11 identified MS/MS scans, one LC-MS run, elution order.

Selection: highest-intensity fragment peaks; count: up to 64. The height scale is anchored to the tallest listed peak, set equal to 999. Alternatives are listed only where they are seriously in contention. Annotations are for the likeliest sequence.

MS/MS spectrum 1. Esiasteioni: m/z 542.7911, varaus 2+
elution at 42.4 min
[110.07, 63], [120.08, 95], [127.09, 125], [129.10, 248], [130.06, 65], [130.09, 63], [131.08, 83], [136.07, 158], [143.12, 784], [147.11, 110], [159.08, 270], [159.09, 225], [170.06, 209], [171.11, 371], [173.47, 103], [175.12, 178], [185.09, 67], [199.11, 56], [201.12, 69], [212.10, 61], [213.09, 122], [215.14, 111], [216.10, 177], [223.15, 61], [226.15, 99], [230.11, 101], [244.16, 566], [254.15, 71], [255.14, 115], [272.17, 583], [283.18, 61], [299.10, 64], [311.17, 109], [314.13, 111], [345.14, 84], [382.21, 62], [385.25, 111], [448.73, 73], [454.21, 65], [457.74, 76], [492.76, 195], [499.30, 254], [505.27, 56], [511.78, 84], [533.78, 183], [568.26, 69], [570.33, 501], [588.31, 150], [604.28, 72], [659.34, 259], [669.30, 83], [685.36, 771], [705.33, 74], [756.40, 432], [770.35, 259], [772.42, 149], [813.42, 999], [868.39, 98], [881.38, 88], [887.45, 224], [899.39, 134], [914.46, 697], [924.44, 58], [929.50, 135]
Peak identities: 175.12: y1 +R, 272.17: y2 +P, 385.25: y3 +I, 499.30: y4 +N, 570.33: y5 +A, 685.36: y6 +D, 756.40: y7 +A, 914.46: y9 +TG, 457.74: y9++, 171.11: b2 +GL, 255.14: y2-NH3, 448.73: y9-H2O++, 505.27: y10-H2O++, 254.15: b3-H2O, 311.17: b4-H2O, 382.21: b5-H2O, 143.12: a2, 244.16: a3, 533.78: parent-H2O++, 131.08: TG-CO internal, 159.08: TG internal, 212.10: TGA-H2O internal, 215.14: LT internal, 230.11: TGA internal, 345.14: TGAD internal
Sequences that fit:
1. GLTGADANIPR - almost certain, 99%
Elemental formula: C45H77N15O16; Mass error: +0.3 ppm; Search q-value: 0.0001; Observed mass: 1083.568 Da; Order not shown by the fragments: G1-L2, T3-G4
Probable second peptide in the scan: TPDLAEQVGR [z=2] - 199.11: b2, 314.13: b3, 588.31: y5, 659.34: y6, 772.42: y7, 887.45: y8

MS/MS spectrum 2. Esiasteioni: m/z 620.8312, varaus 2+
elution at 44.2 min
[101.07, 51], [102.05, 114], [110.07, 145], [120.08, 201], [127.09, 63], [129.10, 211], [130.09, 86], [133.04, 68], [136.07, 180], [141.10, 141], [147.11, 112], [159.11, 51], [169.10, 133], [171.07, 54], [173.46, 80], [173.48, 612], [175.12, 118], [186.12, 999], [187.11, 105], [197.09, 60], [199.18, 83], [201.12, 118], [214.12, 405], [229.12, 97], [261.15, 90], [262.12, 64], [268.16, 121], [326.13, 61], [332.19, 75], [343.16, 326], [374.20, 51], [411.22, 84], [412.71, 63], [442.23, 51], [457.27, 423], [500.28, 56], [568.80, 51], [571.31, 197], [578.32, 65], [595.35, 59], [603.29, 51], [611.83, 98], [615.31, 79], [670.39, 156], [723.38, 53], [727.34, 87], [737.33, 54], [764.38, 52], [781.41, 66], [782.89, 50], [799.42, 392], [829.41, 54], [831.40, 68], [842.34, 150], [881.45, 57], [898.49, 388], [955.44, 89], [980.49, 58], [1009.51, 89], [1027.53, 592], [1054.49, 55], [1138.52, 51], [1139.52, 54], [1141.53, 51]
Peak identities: 147.11: y1 +K, 457.27: y5, 571.31: y6 +N, 670.39: y7 +V, 799.42: y8 +E, 898.49: y9 +V, 1027.53: y10 +E, 214.12: b2 +NV, 343.16: b3 +E, 442.23: b4 +V, 129.10: y1-H2O, 130.09: y1-NH3, 781.41: y8-H2O, 1009.51: y10-H2O, 197.09: b2-NH3, 326.13: b3-NH3, 186.12: a2, 611.83: parent-H2O++, 201.12: VE-CO internal, 229.12: VE internal, 102.05: E immonium
Sequences that fit:
1. NVEVEVNPGGVK - almost certain, 99%
Elemental formula: C53H89N15O19; Mass error: +1.6 ppm; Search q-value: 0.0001; Observed mass: 1239.648 Da; Order not shown by the fragments: N1-V2, P8-V11

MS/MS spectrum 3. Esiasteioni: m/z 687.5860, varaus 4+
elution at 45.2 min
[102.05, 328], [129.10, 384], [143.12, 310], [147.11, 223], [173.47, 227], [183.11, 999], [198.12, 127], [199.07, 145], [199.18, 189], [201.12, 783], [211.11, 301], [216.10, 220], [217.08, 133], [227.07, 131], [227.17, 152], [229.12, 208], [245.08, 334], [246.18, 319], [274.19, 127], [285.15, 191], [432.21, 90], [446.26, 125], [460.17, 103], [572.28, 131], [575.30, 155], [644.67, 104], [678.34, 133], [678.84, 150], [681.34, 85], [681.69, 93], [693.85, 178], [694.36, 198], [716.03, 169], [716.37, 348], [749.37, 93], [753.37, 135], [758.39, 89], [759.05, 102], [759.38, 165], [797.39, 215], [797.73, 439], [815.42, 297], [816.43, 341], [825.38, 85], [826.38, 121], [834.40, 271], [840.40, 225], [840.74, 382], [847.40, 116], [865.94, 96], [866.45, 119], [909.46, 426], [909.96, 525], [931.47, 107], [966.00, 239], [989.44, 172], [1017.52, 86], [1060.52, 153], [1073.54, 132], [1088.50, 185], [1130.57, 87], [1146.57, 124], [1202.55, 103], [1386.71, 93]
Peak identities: 147.11: y1 +K, 246.18: y2 +V, 446.26: y4 +AE, 575.30: y5 +E, 816.43: y7 +QI, 931.47: y8 +D, 1060.52: y9 +E, 1386.71: y12 +PTK, 693.85: y12++, 758.39: y13++ +E, 865.94: y15++ +SK, 909.46: y16++ +S, 966.00: y17++ +I, 1073.54: y19++ +SQ, 716.03: y19+++, 759.05: y20+++ +E, 797.39: y21+++ +D, 840.40: y22+++ +E, 229.12: b2 +EV, 129.10: y1-H2O, 749.37: y13-H2O++, 211.11: b2-H2O, 102.05: a1, 201.12: a2, 432.21: SSKE internal, 460.17: DESQ internal, 694.36: y12++ M+1, 716.37: y19+++ M+1, 759.38: y20+++ M+1, 797.73: y21+++ M+1, 840.74: y22+++ M+1, 866.45: y15++ M+1, 909.96: y16++ M+1
Sequences that fit:
1. EVEDESQISSKEPTKEDQIEAEVK - almost certain, 99%
Elemental formula: C114H187N29O49; Mass error: +4.2 ppm; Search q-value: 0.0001; Observed mass: 2746.315 Da; Order not shown by the fragments: E1-V2, S6-Q7, S10-K11, P13-K15, Q18-I19, A21-E22

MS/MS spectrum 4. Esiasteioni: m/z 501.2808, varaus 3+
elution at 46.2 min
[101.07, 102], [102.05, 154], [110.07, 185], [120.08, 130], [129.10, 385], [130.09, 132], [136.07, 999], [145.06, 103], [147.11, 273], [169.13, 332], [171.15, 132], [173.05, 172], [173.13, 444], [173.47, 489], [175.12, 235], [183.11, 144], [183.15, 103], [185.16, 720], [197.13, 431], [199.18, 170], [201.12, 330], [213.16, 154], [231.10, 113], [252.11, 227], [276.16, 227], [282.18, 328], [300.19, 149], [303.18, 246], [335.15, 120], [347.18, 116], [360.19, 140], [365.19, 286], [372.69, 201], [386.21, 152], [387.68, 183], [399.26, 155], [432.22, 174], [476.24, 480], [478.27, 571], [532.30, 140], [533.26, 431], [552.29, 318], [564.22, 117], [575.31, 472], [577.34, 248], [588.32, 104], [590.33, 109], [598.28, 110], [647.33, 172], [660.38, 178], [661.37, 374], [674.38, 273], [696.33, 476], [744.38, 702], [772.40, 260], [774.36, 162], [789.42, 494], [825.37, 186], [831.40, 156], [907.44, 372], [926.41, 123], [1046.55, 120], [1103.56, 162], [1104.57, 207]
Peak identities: 147.11: y1 +K, 532.30: y5, 647.33: y6 +D, 744.38: y7 +P, 372.69: y7++, 907.44: y8 +Y, 1103.56: y10 +PV, 552.29: y10++, 201.12: b2 +VT, 300.19: b3 +V, 399.26: b4 +V, 129.10: y1-H2O, 130.09: y1-NH3, 183.11: b2-H2O, 282.18: b3-H2O, 173.13: a2, 360.19: PVY internal, 598.28: PDAEGK internal, 102.05: E immonium, 136.07: Y immonium, 1104.57: y10 M+1
Sequences that fit:
1. VTVVPVYPDAEGKK - almost certain, 99%
Elemental formula: C69H112N16O21; Mass error: +1.2 ppm; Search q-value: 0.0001; Observed mass: 1500.821 Da; Order not shown by the fragments: V1-T2, P5-V6, A10-K13
Probable second peptide in the scan: DGASKPFQVVAETR [z=3] - 173.05: b2, 175.12: y1, 276.16: y2, 476.24: y4, 575.31: y5, 674.38: y6, 831.40: b8, 1046.55: y9

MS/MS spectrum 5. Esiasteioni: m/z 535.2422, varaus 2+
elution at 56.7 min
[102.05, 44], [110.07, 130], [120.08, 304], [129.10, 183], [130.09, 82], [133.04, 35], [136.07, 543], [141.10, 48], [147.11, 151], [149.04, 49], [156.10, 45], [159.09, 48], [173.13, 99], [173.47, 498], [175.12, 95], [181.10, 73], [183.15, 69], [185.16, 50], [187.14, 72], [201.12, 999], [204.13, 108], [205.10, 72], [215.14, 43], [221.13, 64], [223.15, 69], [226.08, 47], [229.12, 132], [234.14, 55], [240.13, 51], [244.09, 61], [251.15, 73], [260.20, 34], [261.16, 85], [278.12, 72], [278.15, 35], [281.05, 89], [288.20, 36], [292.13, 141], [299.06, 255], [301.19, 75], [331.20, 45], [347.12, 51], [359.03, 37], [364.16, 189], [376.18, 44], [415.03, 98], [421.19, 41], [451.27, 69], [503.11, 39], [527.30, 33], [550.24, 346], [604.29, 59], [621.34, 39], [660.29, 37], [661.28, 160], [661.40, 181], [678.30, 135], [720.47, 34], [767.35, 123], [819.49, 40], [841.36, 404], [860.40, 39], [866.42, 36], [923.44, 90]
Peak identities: 147.11: y1 +K, 204.13: y2 +G, 364.16: y3 +C[+57.0215], 550.24: y4 +W, 678.30: y5 +Q, 841.36: y6 +Y, 421.19: y6++, 229.12: b2 +DI, 129.10: y1-H2O, 130.09: y1-NH3, 661.28: y5-NH3, 201.12: a2, 292.13: YQ internal, 347.12: WC[+57.0215] internal, 133.04: C(cam) immonium, 136.07: Y immonium, 159.09: W immonium
Sequences that fit:
1. DIYQWC[+57.0215]GK - almost certain, 99%
Elemental formula: C48H68N12O14S; Mass error: -0.0 ppm; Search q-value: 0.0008; Observed mass: 1068.470 Da; Order not shown by the fragments: D1-I2
Probable second peptide in the scan: FGVYDIDNK [z=2] - 205.10: b2, 261.16: y2, 376.18: y3, 604.29: y5, 767.35: y6, 866.42: y7, 923.44: y8

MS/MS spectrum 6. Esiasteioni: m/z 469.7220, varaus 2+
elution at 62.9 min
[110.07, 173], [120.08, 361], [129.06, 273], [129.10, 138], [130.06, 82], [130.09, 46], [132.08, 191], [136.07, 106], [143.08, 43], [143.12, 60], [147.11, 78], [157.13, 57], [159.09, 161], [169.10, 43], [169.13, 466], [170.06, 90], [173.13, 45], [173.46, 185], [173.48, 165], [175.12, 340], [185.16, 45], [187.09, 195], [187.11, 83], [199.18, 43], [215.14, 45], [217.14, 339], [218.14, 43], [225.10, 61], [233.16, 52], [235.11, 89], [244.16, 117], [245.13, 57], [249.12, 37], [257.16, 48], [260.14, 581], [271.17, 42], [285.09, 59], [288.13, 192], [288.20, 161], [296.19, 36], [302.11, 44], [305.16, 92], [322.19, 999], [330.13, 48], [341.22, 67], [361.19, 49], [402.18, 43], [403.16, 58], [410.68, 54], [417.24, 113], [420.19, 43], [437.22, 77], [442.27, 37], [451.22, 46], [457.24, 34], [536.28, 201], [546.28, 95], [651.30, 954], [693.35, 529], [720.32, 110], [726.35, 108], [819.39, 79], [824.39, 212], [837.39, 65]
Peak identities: 175.12: y1 +R, 322.19: y2 +F, 437.22: y3 +D, 536.28: y4 +V, 651.30: y5 +D, 837.39: y6 +W, 288.13: b2 +TW, 403.16: b3 +D, 305.16: y2-NH3, 420.19: y3-NH3, 410.68: y6-NH3++, 260.14: a2, 302.11: WD internal, 330.13: DVD internal, 120.08: F immonium, 159.09: W immonium
Sequences that fit:
1. TWDVDFR - almost certain, 99%
Elemental formula: C43H59N11O13; Mass error: +0.1 ppm; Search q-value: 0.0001; Observed mass: 937.429 Da; Order not shown by the fragments: none
Probable second peptide in the scan: LMFEELR [z=2] - 245.13: b2, 288.20: y2, 417.24: y3, 546.28: y4, 693.35: y5, 824.39: y6

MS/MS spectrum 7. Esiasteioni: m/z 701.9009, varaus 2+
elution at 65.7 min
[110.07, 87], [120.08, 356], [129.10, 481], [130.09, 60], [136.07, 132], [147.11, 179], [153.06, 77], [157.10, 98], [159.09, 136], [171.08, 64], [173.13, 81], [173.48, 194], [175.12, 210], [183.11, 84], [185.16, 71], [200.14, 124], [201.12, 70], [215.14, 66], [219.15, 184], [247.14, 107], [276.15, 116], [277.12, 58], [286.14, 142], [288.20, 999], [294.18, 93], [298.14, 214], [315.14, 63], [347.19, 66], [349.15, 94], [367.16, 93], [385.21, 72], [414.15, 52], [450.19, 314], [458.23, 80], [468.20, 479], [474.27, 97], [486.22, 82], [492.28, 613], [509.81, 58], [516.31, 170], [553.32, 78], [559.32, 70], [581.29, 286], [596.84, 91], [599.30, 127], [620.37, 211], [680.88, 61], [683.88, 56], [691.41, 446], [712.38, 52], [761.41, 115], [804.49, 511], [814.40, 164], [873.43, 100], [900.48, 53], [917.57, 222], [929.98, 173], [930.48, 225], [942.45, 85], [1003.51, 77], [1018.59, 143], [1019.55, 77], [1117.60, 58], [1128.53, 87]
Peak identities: 147.11: y1 +K, 294.18: y2 +F, 492.28: y4 +PT, 620.37: y5 +K, 691.41: y6 +A, 804.49: y7 +L, 917.57: y8 +L, 509.81: y9++ +T, 596.84: y11++ +SS, 298.14: b3 +[-17.0265]-QVS, 486.22: b5 +ST, 599.30: b6 +L, 712.38: b7 +L, 129.10: y1-H2O, 130.09: y1-NH3, 474.27: y4-H2O, 367.16: b4-H2O, 468.20: b5-H2O, 581.29: b6-H2O, 183.11: a2, 200.14: AK internal, 215.14: TL internal, 120.08: F immonium
Sequences that fit:
1. [-17.0265]-QVSSTLLAKPTFK - almost certain, 99%
Elemental formula: C65H107N15O19; Mass error: +0.3 ppm; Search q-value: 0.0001; Observed mass: 1401.787 Da; Order not shown by the fragments: Q1-V2, P10-T11

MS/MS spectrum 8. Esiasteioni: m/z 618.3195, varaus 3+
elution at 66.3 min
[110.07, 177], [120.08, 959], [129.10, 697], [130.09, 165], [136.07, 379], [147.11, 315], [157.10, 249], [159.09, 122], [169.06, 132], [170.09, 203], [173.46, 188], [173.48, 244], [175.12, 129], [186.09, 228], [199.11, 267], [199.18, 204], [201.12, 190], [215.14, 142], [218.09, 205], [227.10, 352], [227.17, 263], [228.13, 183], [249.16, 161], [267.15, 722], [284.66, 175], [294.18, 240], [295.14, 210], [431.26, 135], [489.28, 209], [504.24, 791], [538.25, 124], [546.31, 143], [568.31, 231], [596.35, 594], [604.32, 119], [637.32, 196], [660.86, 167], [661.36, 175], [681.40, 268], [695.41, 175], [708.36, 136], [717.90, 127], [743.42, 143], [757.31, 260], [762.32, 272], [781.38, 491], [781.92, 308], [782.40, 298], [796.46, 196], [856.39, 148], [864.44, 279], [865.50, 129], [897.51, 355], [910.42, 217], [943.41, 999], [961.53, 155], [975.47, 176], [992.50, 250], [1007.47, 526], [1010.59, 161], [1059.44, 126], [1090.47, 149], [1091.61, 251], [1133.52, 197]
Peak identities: 147.11: y1 +K, 431.26: y5, 568.31: y6 +H, 284.66: y6++, 681.40: y7 +L, 865.50: y9 +AI, 1091.61: y11 +PE, 546.31: y11++, 762.32: b6, 1059.44: b9 +PEA, 129.10: y1-H2O, 130.09: y1-NH3, 489.28: y10-NH3++, 110.07: H immonium, 159.09: W immonium
Sequences that fit:
1. KWDTC[+57.0215]APEAILHAVGGK - highly likely, 90%
Elemental formula: C82H129N23O24S; Mass error: +3.5 ppm; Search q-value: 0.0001; Observed mass: 1851.937 Da; Order not shown by the fragments: K1-A6, P7-E8, A13-G16
Probable second peptide in the scan: ILITTVPPNLR [z=2] - 175.12: y1, 227.17: b2, 596.35: y5, 695.41: y6, 796.46: y7, 897.51: y8, 1010.59: y9

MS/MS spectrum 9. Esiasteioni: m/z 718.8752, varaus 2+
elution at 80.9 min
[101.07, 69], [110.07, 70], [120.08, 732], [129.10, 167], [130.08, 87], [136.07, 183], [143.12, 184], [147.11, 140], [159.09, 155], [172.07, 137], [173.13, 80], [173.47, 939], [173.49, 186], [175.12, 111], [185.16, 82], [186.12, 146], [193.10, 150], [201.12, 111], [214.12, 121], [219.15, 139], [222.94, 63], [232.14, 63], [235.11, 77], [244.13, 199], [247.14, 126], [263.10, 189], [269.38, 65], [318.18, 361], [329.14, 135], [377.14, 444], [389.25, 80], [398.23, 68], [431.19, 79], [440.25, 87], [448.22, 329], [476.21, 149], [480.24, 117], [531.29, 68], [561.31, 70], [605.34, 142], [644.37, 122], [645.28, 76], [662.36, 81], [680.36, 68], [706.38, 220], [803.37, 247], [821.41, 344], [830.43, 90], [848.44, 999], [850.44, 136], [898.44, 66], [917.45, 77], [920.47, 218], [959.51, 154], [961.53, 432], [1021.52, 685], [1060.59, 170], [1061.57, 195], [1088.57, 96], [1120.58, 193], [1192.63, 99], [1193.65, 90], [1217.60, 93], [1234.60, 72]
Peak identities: 147.11: y1 +K, 480.24: y4 +AFD, 680.36: y6 +SL, 848.44: y8 +PA, 961.53: y9 +L, 1060.59: y10 +V, 263.10: b2 +FD, 377.14: b3 +N, 476.21: b4 +V, 129.10: y1-H2O, 130.08: y1-NH3, 244.13: y2-H2O, 830.43: y8-H2O, 235.11: a2, 448.22: a4, 329.14: DNV internal, 440.25: PASLA internal, 120.08: F immonium
Sequences that fit:
1. FDNVLPASLAFDK - almost certain, 99%
Elemental formula: C67H101N15O20; Mass error: +0.8 ppm; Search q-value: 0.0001; Observed mass: 1435.736 Da; Order not shown by the fragments: F1-D2, P6-A7, S8-L9, A10-D12

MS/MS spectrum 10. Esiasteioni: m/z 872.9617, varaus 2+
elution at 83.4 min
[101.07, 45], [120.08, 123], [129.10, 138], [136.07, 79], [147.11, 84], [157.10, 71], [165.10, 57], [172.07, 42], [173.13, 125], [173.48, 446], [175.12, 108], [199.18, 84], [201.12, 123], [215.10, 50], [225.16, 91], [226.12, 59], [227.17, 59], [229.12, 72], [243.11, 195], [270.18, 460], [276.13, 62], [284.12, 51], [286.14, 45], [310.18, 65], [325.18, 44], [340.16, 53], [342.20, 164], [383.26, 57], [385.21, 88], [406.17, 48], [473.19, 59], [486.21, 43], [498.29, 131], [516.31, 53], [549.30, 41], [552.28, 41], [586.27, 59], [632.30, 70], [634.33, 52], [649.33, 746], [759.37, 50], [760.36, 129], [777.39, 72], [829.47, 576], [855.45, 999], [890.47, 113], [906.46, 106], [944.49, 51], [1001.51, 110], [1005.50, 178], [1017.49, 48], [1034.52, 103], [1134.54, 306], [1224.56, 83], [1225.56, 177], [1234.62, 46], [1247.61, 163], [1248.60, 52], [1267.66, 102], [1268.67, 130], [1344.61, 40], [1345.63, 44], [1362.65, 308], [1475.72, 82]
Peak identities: 147.11: y1 +K, 310.18: y2 +Y, 552.28: y4 +NQ, 649.33: y5 +P, 777.39: y6 +Q, 890.47: y7 +L, 1005.50: y8 +D, 1134.54: y9 +E, 1247.61: y10 +I, 1362.65: y11 +D, 1475.72: y12 +I, 157.10: b2 +GV, 270.18: b3 +L, 383.26: b4 +I, 498.29: b5 +D, 855.45: b8 +IED, 632.30: y5-NH3, 760.36: y6-NH3, 1345.63: y11-NH3, 129.10: a2, 199.18: LI-CO internal, 201.12: ID-CO internal, 226.12: QP internal, 227.17: LI internal, 229.12: ID internal, 243.11: NQ internal, 340.16: QPN internal, 342.20: LID internal, 406.17: NQY internal, 473.19: DIED internal, 101.07: Q immonium, 136.07: Y immonium
Sequences that fit:
1. GVLIDIEDLQPNQYK - almost certain, 99%
Elemental formula: C78H125N19O26; Mass error: +2.6 ppm; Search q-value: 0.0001; Observed mass: 1743.909 Da; Order not shown by the fragments: G1-V2, N12-Q13

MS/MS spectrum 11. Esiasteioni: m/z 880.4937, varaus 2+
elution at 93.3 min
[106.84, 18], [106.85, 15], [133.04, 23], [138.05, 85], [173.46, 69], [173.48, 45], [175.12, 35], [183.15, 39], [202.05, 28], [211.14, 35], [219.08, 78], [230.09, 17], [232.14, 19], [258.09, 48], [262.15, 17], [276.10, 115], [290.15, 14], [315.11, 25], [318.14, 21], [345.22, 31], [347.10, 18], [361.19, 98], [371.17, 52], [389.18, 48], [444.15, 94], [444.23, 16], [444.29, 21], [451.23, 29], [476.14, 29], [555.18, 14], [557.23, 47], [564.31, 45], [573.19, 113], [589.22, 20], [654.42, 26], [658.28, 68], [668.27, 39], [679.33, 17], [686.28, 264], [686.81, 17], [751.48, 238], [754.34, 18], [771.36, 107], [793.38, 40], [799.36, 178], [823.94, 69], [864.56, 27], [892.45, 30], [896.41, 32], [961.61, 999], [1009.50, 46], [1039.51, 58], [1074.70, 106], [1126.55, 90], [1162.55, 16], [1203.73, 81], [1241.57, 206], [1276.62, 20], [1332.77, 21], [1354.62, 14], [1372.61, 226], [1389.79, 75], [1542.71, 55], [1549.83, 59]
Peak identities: 175.12: y1 +R, 232.14: y2 +G, 345.22: y3 +L, 444.29: y4 +V, 654.42: y6 +PI, 751.48: y7 +P, 864.56: y8 +L, 961.61: y9 +P, 1074.70: y10 +I, 1203.73: y11 +E, 1332.77: y12 +E, 1389.79: y13 +G, 1549.83: y14 +C[+57.0215], 823.94: y15++ +P, 211.14: b2 +LP, 371.17: b3 +C[+57.0215], 557.23: b5 +GE, 686.28: b6 +E, 799.36: b7 +I, 896.41: b8 +P, 1009.50: b9 +L, 668.27: b6-H2O, 183.15: a2, 658.28: a6, 771.36: a7, 230.09: PC[+57.0215]-CO internal, 258.09: PC[+57.0215] internal, 315.11: PC[+57.0215]G internal, 347.10: C[+57.0215]GE internal, 444.15: PC[+57.0215]GE internal, 476.14: C[+57.0215]GEE internal, 573.19: PC[+57.0215]GEE internal, 133.04: C(cam) immonium
Sequences that fit:
1. LPC[+57.0215]GEEIPLPPIVLGR - almost certain, 99%
Elemental formula: C80H134N20O22S; Mass error: +1.5 ppm; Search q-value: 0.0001; Observed mass: 1758.973 Da; Order not shown by the fragments: P11-I12

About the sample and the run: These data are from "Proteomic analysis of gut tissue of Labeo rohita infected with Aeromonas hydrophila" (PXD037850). Sample: Labeo rohita. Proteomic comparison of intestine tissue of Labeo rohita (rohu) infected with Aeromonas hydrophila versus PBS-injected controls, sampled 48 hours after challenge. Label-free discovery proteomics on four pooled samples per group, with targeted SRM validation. Recorded for this sample: material: intestine tissue; treatment: vehicle (PBS injection); time: 48 hours post infection. Digestion protease: trypsin. For these measurements the instrument was Orbitrap Fusion and fragmentation was done by HCD.